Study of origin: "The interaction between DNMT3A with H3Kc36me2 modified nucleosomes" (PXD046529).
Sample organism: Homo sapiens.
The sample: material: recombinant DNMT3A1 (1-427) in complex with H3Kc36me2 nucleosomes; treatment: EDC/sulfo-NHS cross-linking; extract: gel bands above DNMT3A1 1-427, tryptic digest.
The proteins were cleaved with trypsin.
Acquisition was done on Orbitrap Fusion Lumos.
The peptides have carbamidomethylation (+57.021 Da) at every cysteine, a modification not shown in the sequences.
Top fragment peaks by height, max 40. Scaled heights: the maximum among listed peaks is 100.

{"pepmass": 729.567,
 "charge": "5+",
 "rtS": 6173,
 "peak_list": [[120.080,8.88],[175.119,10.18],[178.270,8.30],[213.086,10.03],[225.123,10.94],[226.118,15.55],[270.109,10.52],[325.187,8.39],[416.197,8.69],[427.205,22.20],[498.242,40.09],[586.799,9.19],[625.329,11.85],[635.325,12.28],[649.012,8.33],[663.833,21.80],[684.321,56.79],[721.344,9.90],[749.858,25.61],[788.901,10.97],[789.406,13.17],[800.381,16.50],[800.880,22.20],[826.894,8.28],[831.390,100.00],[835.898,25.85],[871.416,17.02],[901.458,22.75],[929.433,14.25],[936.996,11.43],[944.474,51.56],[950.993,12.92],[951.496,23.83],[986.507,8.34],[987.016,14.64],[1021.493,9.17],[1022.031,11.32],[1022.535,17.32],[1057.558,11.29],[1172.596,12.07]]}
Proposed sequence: (+26)-VTVEHPDKLEEKFPQVAATGDGPDIIFWAHDR
Conf.: very low
Runners-up: nothing close
Neutral mass: 3642.799 Da
Labelled peaks: 175.12 = y1, 427.21 = y3, 498.24 = y4, 684.32 = y5, 831.39 = y6, 416.20 = y6^2, 944.47 = y7, 1057.56 = y8, 586.80 = y9^2, 635.33 = y10^2, 663.83 = y11^2, 721.34 = y12^2, 749.86 = y13^2, 800.38 = y14^2, 835.90 = y15^2, 871.42 = y16^2, 826.89 = y15-18^2, 213.09 = internal-PD, 226.12 = internal-PQ, 270.11 = internal-DGP, 325.19 = internal-PQV, 120.08 = F immonium, 800.88 = y14^2+i